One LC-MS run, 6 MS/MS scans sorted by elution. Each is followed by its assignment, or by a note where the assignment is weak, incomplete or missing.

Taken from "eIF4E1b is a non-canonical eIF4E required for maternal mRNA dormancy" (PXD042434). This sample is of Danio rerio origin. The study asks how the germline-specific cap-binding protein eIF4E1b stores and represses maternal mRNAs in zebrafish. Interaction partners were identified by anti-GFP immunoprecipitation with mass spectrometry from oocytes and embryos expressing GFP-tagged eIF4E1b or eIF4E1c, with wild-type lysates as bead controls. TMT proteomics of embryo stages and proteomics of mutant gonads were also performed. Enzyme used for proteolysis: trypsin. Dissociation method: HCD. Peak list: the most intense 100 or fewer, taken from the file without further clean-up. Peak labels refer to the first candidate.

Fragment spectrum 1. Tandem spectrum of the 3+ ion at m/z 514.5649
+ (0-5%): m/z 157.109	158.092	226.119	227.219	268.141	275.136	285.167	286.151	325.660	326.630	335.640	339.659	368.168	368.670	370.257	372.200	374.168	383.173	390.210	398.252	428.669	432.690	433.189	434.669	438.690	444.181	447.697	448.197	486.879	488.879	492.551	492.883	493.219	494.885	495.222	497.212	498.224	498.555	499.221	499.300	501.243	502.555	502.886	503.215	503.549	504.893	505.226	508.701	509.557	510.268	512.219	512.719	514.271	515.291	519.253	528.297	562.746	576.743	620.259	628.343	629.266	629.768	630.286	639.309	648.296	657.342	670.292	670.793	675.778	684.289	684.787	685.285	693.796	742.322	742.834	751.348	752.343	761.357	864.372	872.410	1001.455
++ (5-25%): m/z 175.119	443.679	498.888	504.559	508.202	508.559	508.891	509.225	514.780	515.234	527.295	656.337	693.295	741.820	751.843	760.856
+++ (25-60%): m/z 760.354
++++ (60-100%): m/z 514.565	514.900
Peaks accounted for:
175.119 y1
390.210 y3
519.253 y4
648.296 y5
864.372 y7
432.690 y7++
508.202 y8++
629.266 y10++
693.295 y11++
285.167 b2
398.252 b3
527.295 b4
447.697 b7++
512.219 b8++
576.743 b9++
620.259 b10++
684.289 b11++
157.109 y1-H2O
158.092 y1-NH3
286.151 y2-NH3
372.200 y3-H2O
501.243 y4-H2O
630.286 y5-H2O
684.787 y11-NH3++
268.141 b2-NH3
510.268 b4-NH3
503.215 b8-H2O++
675.778 b11-NH3++
370.257 a3
499.300 a4
508.559 prec-H2O+++
508.891 prec-NH3+++
514.565 prec+++
433.189 y7++ isotope
448.197 b7++ isotope
508.701 y8++ isotope
509.225 prec-NH3+++ isotope
509.557 prec-NH3+++ 2nd isotope
512.719 b8++ isotope
514.900 prec+++ isotope
515.234 prec+++ 2nd isotope
528.297 b4 isotope
629.768 y10++ isotope
685.285 y11-NH3++ isotope
693.796 y11++ isotope
Potential peptides: {"RQLEESEEESQR, carrying a sodium ion in place of a proton (+21.982 Da) at an undetermined site": "good"}
Protein match: Myosin-11a isoform X1 (myh11a, A0A8M9QFE6) | Taxon: Danio rerio

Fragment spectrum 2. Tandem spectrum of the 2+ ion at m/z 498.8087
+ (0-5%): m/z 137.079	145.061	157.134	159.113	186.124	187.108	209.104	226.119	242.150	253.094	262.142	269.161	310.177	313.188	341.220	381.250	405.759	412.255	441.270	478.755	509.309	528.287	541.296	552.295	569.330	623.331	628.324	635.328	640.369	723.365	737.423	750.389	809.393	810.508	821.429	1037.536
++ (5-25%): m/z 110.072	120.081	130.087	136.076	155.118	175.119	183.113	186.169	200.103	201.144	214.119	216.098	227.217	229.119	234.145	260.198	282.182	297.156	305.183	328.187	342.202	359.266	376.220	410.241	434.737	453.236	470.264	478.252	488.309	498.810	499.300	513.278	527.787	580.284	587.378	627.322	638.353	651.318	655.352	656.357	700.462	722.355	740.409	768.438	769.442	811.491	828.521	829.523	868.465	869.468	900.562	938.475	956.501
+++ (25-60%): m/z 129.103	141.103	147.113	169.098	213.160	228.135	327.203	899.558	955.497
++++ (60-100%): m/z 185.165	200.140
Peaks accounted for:
147.113 y1
260.198 y2
359.266 y3
488.309 y4
587.378 y5
700.462 y6
828.521 y7
899.558 y8
169.098 b2
297.156 b3
410.241 b4
509.309 b5
638.353 b6
737.423 b7
129.103 y1-H2O
130.087 y1-NH3
810.508 y7-H2O
811.491 y7-NH3
405.759 y7-H2O++
141.103 a2
269.161 a3
498.810 prec++
310.177 VEV-H2O internal
313.188 AQI internal
328.187 VEV internal
341.220 QIV internal
342.202 IVE internal
412.255 AQIV internal
441.270 IVEV internal
470.264 QIVE internal
829.523 y7 isotope
900.562 y8 isotope
Potential peptides: {"PAQIVEVLK": "firm"}
Matched intensity: 34% | Order not shown by the fragments: none

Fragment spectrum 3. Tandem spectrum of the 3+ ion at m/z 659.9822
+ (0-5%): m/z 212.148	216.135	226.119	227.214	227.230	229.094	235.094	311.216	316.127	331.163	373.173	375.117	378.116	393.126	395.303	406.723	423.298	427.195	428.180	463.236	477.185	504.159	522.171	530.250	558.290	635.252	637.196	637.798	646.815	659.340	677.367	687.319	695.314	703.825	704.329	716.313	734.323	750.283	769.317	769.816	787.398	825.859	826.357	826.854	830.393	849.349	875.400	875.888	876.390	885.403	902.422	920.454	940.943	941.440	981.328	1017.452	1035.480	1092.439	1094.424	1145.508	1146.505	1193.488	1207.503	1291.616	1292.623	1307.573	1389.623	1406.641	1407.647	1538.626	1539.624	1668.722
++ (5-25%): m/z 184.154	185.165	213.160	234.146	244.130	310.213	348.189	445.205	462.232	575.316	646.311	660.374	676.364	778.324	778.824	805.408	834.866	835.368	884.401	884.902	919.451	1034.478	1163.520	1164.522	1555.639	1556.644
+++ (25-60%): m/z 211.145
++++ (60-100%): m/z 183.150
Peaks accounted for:
234.146 y2
348.189 y3
462.232 y4
575.316 y5
676.364 y6
805.408 y7
919.451 y8
1034.478 y9
1163.520 y10
1291.616 y11
646.311 y11++
1406.641 y12
703.825 y12++
1555.639 y13
778.324 y13++
1668.722 y14
834.866 y14++
884.401 y15++
940.943 y16++
211.145 b2
310.213 b3
423.298 b4
687.319 b6
530.250 b9++
216.135 y2-H2O
331.163 y3-NH3
445.205 y4-NH3
558.290 y5-NH3
787.398 y7-H2O
902.422 y8-NH3
1017.452 y9-NH3
1145.508 y10-H2O
637.798 y11-NH3++
1389.623 y12-NH3
695.314 y12-NH3++
1538.626 y13-NH3
769.317 y13-H2O++
825.859 y14-H2O++
826.357 y14-NH3++
875.400 y15-H2O++
875.888 y15-NH3++
183.150 a2
395.303 a4
185.165 IV-CO internal
213.160 IV internal
229.094 NN internal
244.130 DK internal
316.127 NNS internal
373.173 DKE internal
378.116 IC[+45.9877]D internal
393.126 C[+45.9877]DK internal
477.185 VIC[+45.9877]D internal
522.171 C[+45.9877]DKE internal
184.154 a2 isotope
212.148 b2 isotope
311.216 b3 isotope
463.236 y4 isotope
646.815 y11++ isotope
677.367 y6 isotope
704.329 y12++ isotope
769.816 y13-H2O++ isotope
778.824 y13++ isotope
826.854 y14-NH3++ isotope
835.368 y14++ isotope
876.390 y15-NH3++ isotope
884.902 y15++ isotope
885.403 y15++ 2nd isotope
920.454 y8 isotope
941.440 y16++ isotope
1035.480 y9 isotope
1146.505 y10-H2O isotope
1164.522 y10 isotope
1292.623 y11 isotope
1407.647 y12 isotope
1539.624 y13-NH3 isotope
1556.644 y13 isotope
Potential peptides: {"PIVIC[+45.9877]DKEDNETINNSK": "good"}
Protein match: Glutamine--fructose-6-phosphate aminotransferase [isomerizing] 1 isoform X1 (gfpt1, A0AC58G7W6) | Taxon: Danio rerio

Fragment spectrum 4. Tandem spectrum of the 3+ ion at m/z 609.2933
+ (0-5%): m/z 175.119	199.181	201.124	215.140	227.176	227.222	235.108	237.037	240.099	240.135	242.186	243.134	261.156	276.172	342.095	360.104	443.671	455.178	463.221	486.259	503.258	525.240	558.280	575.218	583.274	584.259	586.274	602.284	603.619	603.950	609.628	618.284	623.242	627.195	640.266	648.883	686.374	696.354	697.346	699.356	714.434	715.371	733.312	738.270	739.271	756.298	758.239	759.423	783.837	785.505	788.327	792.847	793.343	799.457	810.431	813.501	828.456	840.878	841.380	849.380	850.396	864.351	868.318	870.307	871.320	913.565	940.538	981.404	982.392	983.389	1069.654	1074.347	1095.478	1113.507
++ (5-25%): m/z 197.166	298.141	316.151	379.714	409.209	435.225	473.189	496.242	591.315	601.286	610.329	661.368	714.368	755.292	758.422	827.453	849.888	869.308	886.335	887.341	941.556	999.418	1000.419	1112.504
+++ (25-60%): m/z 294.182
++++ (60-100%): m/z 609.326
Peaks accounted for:
261.156 y2
503.258 y4
640.266 y5
755.292 y6
886.335 y7
443.671 y7++
999.418 y8
1112.504 y9
792.847 y13++
849.380 y14++
242.186 b2
486.259 b4
601.286 b5
714.368 b6
827.453 b7
940.538 b8
623.242 y5-NH3
738.270 y6-NH3
868.318 y7-H2O
869.308 y7-NH3
981.404 y8-H2O
982.392 y8-NH3
1095.478 y9-NH3
783.837 y13-H2O++
840.878 y14-NH3++
583.274 b5-H2O
584.259 b5-NH3
696.354 b6-H2O
697.346 b6-NH3
810.431 b7-NH3
686.374 a6
799.457 a7
603.619 prec-NH3+++
342.095 EDD-H2O internal
360.104 EDD internal
473.189 LEDD internal
602.284 b5 isotope
603.950 prec-NH3+++ isotope
715.371 b6 isotope
739.271 y6-NH3 isotope
756.298 y6 isotope
793.343 y13++ isotope
828.456 b7 isotope
841.380 y14-NH3++ isotope
849.888 y14++ isotope
850.396 y14++ 2nd isotope
870.307 y7-NH3 isotope
887.341 y7 isotope
983.389 y8-NH3 isotope
1000.419 y8 isotope
1113.507 y9 isotope
Potential peptides: {"KLEDDILIMDDQNNK with a sodium ion in place of a proton (+21.982 Da); the site is not settled": "good"}
Protein match: Myosin-11a isoform X1 (myh11a, A0A8M9QFE6) | Taxon: Danio rerio

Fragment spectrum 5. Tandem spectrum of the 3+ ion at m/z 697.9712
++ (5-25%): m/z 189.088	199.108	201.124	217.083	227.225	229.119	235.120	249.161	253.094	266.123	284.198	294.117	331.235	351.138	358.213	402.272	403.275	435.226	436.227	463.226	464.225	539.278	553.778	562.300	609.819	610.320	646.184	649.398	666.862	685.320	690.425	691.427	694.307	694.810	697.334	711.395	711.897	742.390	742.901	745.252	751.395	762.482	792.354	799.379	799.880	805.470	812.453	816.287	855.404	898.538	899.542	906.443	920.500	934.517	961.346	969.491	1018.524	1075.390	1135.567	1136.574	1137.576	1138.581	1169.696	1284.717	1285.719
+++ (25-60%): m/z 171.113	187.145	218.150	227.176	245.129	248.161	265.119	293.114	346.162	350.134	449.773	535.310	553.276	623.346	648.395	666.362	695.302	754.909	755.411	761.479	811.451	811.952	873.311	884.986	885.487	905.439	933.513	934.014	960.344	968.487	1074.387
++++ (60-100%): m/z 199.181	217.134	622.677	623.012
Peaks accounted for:
346.162 y3
646.184 y5
745.252 y6
816.287 y7
873.311 y8
960.344 y9
1074.387 y10
463.226 b4
562.300 b5
905.439 b8
1018.524 b9
799.379 b15++
799.880 b15++ isotope
906.443 b8 isotope
961.346 y9 isotope
1075.390 y10 isotope
Potential peptides: {"LPHDVIDDINSGAVEC[Methylthio]PTE with a sodium ion in place of a proton (+21.982 Da) (unlocalised)": "tentative"}

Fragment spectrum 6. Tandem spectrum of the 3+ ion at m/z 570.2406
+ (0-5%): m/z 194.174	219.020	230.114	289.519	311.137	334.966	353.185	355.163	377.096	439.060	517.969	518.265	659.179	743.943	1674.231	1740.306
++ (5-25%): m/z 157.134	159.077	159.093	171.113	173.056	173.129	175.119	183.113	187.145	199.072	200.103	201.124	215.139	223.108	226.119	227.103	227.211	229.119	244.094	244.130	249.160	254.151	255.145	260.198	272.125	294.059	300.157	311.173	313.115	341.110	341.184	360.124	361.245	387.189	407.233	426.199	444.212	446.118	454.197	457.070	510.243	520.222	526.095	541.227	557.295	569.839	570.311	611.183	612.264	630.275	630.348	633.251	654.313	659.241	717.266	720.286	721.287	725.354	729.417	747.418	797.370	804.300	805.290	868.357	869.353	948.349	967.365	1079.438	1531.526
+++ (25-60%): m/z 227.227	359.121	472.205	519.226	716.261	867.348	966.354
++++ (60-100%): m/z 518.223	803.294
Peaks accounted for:
260.198 y2
361.245 y3
510.243 y4
659.241 y5
716.261 y6
803.294 y7
966.354 y8
1079.438 y9
633.251 y11++
159.077 b2
387.189 b4
444.212 b5
630.275 b7
948.349 y8-H2O
254.151 b3-H2O
426.199 b5-H2O
612.264 b7-H2O
725.354 b8-H2O
244.094 N[+0.9840]GA internal
294.059 SGC[+45.9877] internal
300.157 ADI internal
359.121 N[+0.9840]GAD internal
457.070 GC[+45.9877]C[+45.9877]T internal
360.124 N[+0.9840]GAD internal isotope
717.266 y6 isotope
804.300 y7 isotope
967.365 y8 isotope
Potential peptides: {"ASLN[+0.9840]GADIYSGC[+45.9877]C[+45.9877]TLK": "good"}